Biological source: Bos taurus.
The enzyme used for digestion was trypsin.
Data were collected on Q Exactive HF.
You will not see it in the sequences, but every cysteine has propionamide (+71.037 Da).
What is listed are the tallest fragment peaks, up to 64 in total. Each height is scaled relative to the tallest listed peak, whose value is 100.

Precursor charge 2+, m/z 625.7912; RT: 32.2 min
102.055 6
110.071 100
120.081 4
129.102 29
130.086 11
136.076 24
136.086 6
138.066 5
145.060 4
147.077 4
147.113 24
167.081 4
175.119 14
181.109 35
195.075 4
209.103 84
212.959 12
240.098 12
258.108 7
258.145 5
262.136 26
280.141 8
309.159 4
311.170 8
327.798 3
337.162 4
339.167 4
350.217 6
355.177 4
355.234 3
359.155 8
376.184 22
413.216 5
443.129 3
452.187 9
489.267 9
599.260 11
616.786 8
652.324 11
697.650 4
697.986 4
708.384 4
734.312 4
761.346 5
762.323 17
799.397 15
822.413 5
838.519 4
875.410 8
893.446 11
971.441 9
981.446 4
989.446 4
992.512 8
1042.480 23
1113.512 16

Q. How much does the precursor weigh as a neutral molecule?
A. Taking the proton mass 1.00728 off the m/z and then multiplying by 2 gives 1249.568 Da.

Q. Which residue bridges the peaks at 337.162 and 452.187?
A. The difference is 115.025, which corresponds to asparagine (N) with deamidation, residue mass 115.027.

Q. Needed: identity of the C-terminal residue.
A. Lysine [K].

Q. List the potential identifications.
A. HAAGN[Deamidated]FYINDK
Assignment confidence: 99%

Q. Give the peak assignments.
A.
mz,ion
147.113,y1
262.136,y2
376.184,y3
489.267,y4
652.324,y5
799.397,y6
971.441,y8
1042.480,y9
1113.512,y10
209.103,b2
280.141,b3
337.162,b4
452.187,b5
599.260,b6
762.323,b7
875.410,b8
989.446,b9
129.102,y1-H2O
130.086,y1-NH3
359.155,y3-NH3
181.109,a2
616.786,parent-H2O(2+)
110.071,Imm-H
120.081,Imm-F
136.076,Imm-Y

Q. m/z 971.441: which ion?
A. m/z 971.441 corresponds to y8, i.e. the last 8 residues (GNFYINDK), charge 1+.

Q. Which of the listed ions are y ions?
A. y1, y2, y3, y4, y5, y6, y8, y9 and y10.

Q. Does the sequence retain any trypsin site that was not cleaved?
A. No missed cleavages.